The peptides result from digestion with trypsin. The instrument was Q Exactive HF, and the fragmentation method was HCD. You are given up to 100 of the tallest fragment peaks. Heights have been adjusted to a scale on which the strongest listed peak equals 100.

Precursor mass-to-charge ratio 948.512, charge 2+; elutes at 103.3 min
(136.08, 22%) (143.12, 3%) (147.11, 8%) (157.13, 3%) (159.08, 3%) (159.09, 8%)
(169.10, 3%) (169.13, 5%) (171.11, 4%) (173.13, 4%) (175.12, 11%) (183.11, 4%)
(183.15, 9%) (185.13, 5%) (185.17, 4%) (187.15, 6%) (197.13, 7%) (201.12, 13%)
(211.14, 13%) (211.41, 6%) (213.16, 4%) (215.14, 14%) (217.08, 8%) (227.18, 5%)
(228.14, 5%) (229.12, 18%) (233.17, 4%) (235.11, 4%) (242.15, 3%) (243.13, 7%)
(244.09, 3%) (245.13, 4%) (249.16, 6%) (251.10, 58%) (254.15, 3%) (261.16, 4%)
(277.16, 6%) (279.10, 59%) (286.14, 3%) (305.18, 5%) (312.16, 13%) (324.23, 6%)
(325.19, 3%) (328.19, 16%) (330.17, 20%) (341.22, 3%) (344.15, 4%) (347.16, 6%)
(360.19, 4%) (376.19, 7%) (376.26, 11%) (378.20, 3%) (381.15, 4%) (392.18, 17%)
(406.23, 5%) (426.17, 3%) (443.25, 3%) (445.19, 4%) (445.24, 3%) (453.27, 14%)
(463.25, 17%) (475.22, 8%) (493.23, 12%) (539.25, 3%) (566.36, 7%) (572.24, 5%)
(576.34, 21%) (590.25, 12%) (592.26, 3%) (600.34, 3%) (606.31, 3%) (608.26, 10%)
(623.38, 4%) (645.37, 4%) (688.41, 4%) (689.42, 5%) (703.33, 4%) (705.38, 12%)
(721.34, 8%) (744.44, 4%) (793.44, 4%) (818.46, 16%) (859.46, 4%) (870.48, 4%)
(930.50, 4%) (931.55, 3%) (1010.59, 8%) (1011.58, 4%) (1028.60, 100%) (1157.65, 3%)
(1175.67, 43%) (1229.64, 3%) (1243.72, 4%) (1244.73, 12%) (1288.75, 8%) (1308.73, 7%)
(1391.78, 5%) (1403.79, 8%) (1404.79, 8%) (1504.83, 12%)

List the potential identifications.
DYLTDLFPILEIGTSAK [very strong]

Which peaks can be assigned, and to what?
147.11 is y1, 305.18 is y3, 406.23 is y4, 463.25 is y5, 576.34 is y6, 705.38 is y7, 818.46 is y8, 931.55 is y9, 1028.60 is y10, 1175.67 is y11, 1288.75 is y12, 1403.79 is y13, 1504.83 is y14, 279.10 is b2, 392.18 is b3, 493.23 is b4, 608.26 is b5, 721.34 is b6, 201.12 is y2-NH3, 445.24 is y5-H2O, 1010.59 is y10-H2O, 1011.58 is y10-NH3, 475.22 is b4-H2O, 590.25 is b5-H2O, 703.33 is b6-H2O, 251.10 is a2, 143.12 is int. IG-CO, 159.08 is int. GT, 171.11 is int. IG, 183.15 is int. PI-CO, 187.15 is int. LT-CO, 197.13 is int. LT-H2O, 211.14 is int. PI, 215.14 is int. LT, 217.08 is int. TD, 227.18 is int. IL, 229.12 is int. DL, 233.17 is int. LF-CO, 243.13 is int. LE, 245.13 is int. FP, 249.16 is int. YL-CO, 261.16 is int. LF, 277.16 is int. YL, 312.16 is int. LTD-H2O, 324.23 is int. PIL, 330.17 is int. LTD, 360.19 is int. YLT-H2O, 376.19 is int. DLF, 378.20 is int. YLT, 443.25 is int. LTDL, 453.27 is int. PILE, 566.36 is int. PILEI, 623.38 is int. PILEIG, 136.08 is immonium Y, 1404.79 is y13 isotope

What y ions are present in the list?
y1, y3, y4, y5, y6, y7, y8, y9, y10, y11, y12, y13 and y14.

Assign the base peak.
Peak m/z 1028.60 -> y10: the last 10 residues (PILEIGTSAK), charge 1+.

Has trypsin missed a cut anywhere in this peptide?
No missed cleavages.